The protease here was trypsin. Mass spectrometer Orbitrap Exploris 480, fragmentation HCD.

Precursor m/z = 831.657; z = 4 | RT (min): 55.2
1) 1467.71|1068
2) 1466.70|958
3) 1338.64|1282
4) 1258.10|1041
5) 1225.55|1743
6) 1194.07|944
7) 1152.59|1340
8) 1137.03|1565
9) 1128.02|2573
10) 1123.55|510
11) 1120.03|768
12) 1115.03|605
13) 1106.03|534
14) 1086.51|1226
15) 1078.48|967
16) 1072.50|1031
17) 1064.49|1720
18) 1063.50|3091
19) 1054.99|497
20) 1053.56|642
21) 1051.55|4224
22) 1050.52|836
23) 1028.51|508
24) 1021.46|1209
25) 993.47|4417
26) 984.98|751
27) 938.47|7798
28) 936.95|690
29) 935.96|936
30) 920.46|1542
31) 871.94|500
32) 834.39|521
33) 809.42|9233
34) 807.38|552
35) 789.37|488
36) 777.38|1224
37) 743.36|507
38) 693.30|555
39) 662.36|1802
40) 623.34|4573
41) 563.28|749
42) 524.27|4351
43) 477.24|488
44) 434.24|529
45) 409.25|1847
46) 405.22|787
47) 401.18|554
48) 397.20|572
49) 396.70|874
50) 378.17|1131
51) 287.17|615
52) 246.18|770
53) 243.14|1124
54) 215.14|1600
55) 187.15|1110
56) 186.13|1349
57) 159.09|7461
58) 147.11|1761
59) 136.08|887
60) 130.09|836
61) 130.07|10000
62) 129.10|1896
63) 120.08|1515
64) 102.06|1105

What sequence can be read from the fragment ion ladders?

A precursor at m/z 831.657 with charge 4+ means a neutral mass of 3322.599 Da.

Here is the y series, read from the C-terminus and starting from water plus a proton (19.018):
y1 147.11: +128.09 = K
y2 246.18: +99.07 = V
y3 409.25: +163.07 = Y
y4 524.27: +115.02 = D
y5 623.34: +99.07 = V
y6 809.42: +186.08 = W
y7 938.47: +129.05 = E
y8 1051.55: +113.08 = L/I
y9 1152.59: +101.04 = T
Last y -> MH+ (whole peptide): 2171.02 = a stretch that the mass alone does not identify

From a start of one proton (1.007), the b ions read from the N-terminal end:
b2 186.13: +185.12 = perhaps G + K (order unknown)
b3 287.17: +101.04 = T
b4 434.24: +147.07 = F
b5 563.28: +129.04 = E
b6 662.36: +99.08 = V
b7 777.38: +115.02 = D
b9 1021.46: +244.08 = perhaps D + E, or M(+15.99) + P (order unknown)
b10 1078.48: +57.02 = G
b11 1225.55: +147.07 = F
b12 1338.64: +113.09 = L/I
b13 1466.70: +128.06 = Q

Between the cleavages of b 1466.70 and y 1152.59, by the precursor mass: 705.32 = a stretch that the mass alone does not identify

Together the steps give [gap 185.12]TFEVD[gap 244.08]GFLQ[gap 705.32]TLEWVDYVK, with each open stretch written as its mass. Any L could be I.

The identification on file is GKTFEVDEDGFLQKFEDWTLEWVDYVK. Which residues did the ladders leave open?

185.12 = GK (calculated 185.116)
244.08 = ED (calculated 244.070)
705.32 = KFEDW (calculated 705.312)
Its calculated mass is 3322.571 Da, and the precursor gives 3322.599.

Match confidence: almost certain, 99%
Annotated peaks: imm. E (102.06), imm. F (120.08), y1-H2O (129.10), y1-NH3 (130.09), imm. Y (136.08), y1 (147.11), imm. W (159.09), b2 (186.13), internal-TL-CO (187.15), internal-TL (215.14), internal-LE (243.14), y2 (246.18), b3 (287.17), internal-TFE (378.17), y6-NH3^2 (396.70), internal-WVD (401.18), y6^2 (405.22), y3 (409.25), b4 (434.24), internal-TFEV (477.24), y4 (524.27), b5 (563.28), y5 (623.34), b6 (662.36), b7 (777.38), b14-NH3^2 (789.37), y6 (809.42), y7-H2O (920.46), b16^2 (935.96), y7 (938.47), y15-NH3^2 (984.98), b17^2 (993.47), b9 (1021.46), y8 (1051.55), b10 (1078.48), b18^2 (1086.51), b19-H2O^2 (1128.02), b19^2 (1137.03), y9 (1152.59), b11 (1225.55), b21^2 (1258.10), b12 (1338.64), b13 (1466.70), b13 M+1 (1467.71)